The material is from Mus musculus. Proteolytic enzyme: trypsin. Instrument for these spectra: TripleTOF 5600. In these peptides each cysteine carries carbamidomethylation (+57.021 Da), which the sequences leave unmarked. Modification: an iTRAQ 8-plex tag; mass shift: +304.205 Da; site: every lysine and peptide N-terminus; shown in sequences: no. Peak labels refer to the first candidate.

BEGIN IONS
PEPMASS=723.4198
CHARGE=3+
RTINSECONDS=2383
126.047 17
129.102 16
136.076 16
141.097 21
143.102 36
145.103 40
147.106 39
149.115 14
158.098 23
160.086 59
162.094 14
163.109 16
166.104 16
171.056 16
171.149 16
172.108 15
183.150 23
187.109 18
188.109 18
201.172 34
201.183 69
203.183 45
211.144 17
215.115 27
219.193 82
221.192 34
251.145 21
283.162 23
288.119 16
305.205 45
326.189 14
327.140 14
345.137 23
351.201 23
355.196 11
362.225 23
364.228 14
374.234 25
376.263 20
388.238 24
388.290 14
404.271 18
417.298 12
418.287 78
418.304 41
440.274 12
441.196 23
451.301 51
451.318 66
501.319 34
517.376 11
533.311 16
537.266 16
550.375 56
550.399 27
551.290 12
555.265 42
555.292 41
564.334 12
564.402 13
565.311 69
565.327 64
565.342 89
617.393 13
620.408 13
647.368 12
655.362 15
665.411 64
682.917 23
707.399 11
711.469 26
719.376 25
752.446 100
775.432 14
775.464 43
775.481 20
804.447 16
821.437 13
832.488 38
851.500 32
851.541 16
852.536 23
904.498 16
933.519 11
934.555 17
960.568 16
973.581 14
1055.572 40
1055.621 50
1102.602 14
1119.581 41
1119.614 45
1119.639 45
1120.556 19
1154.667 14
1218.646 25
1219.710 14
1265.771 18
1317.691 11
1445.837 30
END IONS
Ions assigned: 418.304 = b1, 451.318 = y1, 565.327 = b2, 665.411 = y3, 711.469 = b4-CH4SO, 752.446 = y4, 775.464 = b4, 832.488 = b5, 851.500 = y5, 933.519 = b6, 1119.614 = b8, 1154.667 = b9-CH4SO
Peptide matches: {"LM(ox)PLGTADVVVSDVK": "high"}
Calculated monoisotopic mass: 2167.2384 Da; Precursor error: -0.4 ppm; Explained intensity: 19%; Cleavages seen: 10 of 14; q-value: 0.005; Protein: Multivesicular body subunit 12A (Mvb12a, Q78HU3); Position in protein: 107-121; Observed mass: 2167.238 Da